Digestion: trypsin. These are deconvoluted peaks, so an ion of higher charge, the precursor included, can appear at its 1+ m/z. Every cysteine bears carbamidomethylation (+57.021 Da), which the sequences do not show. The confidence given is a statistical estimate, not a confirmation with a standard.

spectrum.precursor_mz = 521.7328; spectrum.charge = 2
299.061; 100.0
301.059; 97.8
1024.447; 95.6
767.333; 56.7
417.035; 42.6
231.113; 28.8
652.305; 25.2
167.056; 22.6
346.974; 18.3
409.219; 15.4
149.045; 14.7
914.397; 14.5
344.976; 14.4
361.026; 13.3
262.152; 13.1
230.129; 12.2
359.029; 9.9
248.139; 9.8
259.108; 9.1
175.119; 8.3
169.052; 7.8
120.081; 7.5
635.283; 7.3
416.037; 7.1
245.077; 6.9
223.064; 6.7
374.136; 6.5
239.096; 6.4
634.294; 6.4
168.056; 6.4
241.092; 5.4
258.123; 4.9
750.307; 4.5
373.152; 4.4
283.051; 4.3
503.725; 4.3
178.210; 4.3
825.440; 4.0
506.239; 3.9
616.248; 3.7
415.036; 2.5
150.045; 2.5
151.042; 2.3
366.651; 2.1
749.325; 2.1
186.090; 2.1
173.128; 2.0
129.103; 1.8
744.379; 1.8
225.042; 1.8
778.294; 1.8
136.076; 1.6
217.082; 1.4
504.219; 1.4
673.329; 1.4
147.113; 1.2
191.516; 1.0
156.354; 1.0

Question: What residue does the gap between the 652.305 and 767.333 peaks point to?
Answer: The step is 115.028; aspartate (D) has residue mass 115.027 and matches it.

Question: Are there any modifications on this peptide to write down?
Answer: No, there is none to report.

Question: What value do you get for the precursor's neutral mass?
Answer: Taking the proton mass 1.00728 off the m/z and then multiplying by 2 gives 1041.451 Da.

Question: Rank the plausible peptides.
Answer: QFDENFSR
How sure: 0.99

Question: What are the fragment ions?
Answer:
y6+: 767.33
y5+: 652.31
y3+: 409.22
y7+: 914.40
y2+: 262.15
a2+: 248.14
b2-NH3+: 259.11
y1+: 175.12
immonium F: 120.08
y5-NH3+: 635.28
b3-NH3+: 374.14
y5-H2O+: 634.29
b2-H2O+: 258.12
y6-NH3+: 750.31
b3-H2O+: 373.15
y4-NH3+: 506.24
y6-H2O+: 749.33

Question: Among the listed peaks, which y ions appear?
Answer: y1, y2, y3, y5, y6 and y7.

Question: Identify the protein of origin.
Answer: Uncharacterized protein LOC113500044 (LOC113500044, A0A7E5W776, Trichoplusia ni), residues 390 to 397.